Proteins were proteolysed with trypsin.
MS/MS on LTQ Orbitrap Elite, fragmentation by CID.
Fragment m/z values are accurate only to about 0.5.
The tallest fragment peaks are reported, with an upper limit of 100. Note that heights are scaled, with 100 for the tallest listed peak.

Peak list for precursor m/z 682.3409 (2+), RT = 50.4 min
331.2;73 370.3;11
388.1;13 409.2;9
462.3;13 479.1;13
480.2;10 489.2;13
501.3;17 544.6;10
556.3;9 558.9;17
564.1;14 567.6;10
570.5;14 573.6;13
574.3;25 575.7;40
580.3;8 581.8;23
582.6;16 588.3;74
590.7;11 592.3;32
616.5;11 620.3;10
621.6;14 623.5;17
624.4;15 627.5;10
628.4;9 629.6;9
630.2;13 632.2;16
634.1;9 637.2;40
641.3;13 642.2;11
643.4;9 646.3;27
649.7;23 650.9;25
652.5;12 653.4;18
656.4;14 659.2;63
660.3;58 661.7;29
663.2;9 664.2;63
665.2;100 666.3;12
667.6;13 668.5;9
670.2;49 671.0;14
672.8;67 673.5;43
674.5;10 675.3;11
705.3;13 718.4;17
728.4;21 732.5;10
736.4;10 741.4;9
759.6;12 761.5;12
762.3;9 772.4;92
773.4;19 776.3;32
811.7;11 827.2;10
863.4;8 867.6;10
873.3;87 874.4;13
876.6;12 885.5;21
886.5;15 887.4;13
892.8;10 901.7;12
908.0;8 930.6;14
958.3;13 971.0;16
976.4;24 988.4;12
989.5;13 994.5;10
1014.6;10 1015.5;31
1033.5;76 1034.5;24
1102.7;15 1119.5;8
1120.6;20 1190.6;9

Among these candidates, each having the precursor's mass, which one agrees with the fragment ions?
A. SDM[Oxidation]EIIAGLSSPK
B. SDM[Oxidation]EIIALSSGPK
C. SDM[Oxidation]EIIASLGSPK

C. A count of matched b and y ions gives 13 for A, 13 for B and 17 for C.

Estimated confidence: 0.99
Assigned peaks: y3 (331.2), b4 (479.1), y5 (501.3), b5-H2O (574.3), y6 (588.3), b5 (592.3), y7 (659.2), precursor-H2O++ (673.5), b6 (705.3), y8 (772.4), y8 M+1 (773.4), b7 (776.3), b8 (863.4), y9 (885.5), y9 M+1 (886.5), b9 (976.4), y10 (1014.6), b10 (1033.5), b10 M+1 (1034.5)